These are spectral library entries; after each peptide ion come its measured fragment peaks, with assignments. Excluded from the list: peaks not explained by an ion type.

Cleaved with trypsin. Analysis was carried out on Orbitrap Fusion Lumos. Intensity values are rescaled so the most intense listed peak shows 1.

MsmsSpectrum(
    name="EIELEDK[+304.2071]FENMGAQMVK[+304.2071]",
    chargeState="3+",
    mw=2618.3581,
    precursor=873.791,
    peaks={
    120.081: (0.060, "immonium F"),
    215.138: (0.243, "a2+"),
    225.123: (0.150, "b2-H2O+"),
    243.133: (0.222, "b2+"),
    257.124: (0.050, "int(GAQ)"),
    303.111: (0.060, "int(NMG)"),
    305.214: (0.130, "cleaved tag"),
    354.165: (0.222, "b3-H2O+"),
    358.160: (0.050, "int(LED)"),
    372.175: (0.178, "b3+"),
    391.160: (0.048, "int(FEN)"),
    451.318: (1.000, "y1+"),
    467.248: (0.078, "b4-H2O+"),
    548.334: (0.137, "int(DK[+304.2071])"),
    550.387: (0.748, "y2+"),
    572.310: (0.066, "b7-H2O++"),
    677.376: (0.101, "int(EDK[+304.2071])"),
    681.428: (0.502, "y3+"),
    790.461: (0.048, "int(LEDK[+304.2071])"),
    791.470: (0.055, "y4-H2O+"),
    792.459: (0.120, "y4-NH3+"),
    809.486: (0.208, "y4+"),
    823.464: (0.071, "int(K[+304.2071]FEN)"),
    824.447: (0.135, "int(EDK[+304.2071]F)"),
    880.523: (0.104, "y5+"),
    937.542: (0.282, "y6+"),
    946.017: (0.063, "y11++"),
    1059.532: (0.044, "y13-NH3++"),
    1068.584: (0.049, "y7+"),
    1143.616: (0.076, "b7-H2O+"),
    1161.626: (0.090, "b7+"),
    1182.617: (0.071, "y8+"),
    1290.689: (0.071, "b8-H2O+"),
    1293.669: (0.046, "y9-H2O+"),
    1294.642: (0.044, "y9-NH3+"),
    1308.690: (0.074, "b8+"),
    1533.758: (0.042, "b10-H2O+"),
    1551.772: (0.048, "b10+")
}
)
Conf.: firm, 99%

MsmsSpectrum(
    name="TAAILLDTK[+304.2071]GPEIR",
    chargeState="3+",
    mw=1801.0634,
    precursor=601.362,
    peaks={
    145.097: (0.508, "a2+"),
    173.092: (0.722, "b2+"),
    227.176: (0.067, "int(IL)"),
    244.129: (0.863, "b3+"),
    256.165: (0.050, "int(AAI)"),
    288.202: (0.295, "y2+"),
    298.212: (0.073, "int(AIL)"),
    305.214: (0.058, "cleaved tag"),
    329.218: (0.183, "a4+"),
    357.212: (0.231, "b4+"),
    452.285: (0.052, "b5-H2O+"),
    502.313: (0.085, "y6++"),
    514.296: (0.068, "y4+"),
    552.837: (0.449, "y7++"),
    571.318: (0.281, "y5+"),
    610.350: (0.473, "y8++"),
    666.893: (0.758, "y9++"),
    714.431: (0.045, "y10-H2O++"),
    723.434: (0.813, "y10++"),
    723.936: (1.000, "y10++ 13C"),
    779.979: (0.223, "y11++"),
    780.477: (0.241, "y11++ 13C"),
    815.495: (0.200, "y12++")
}
)
Conf.: firm, 99%

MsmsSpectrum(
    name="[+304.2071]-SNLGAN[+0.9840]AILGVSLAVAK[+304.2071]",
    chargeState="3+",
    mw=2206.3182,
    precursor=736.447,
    peaks={
    285.155: (0.093, "int(NLG)"),
    305.214: (0.230, "cleaved tag"),
    451.319: (1.000, "y1+"),
    522.355: (0.560, "y2+"),
    619.375: (0.089, "b3+"),
    621.425: (0.341, "y3+"),
    676.390: (0.132, "b4+"),
    692.464: (0.166, "y4+"),
    747.430: (0.191, "b5+"),
    933.493: (0.510, "b7+"),
    1046.574: (0.226, "b8+")
}
)
Conf.: good, 95%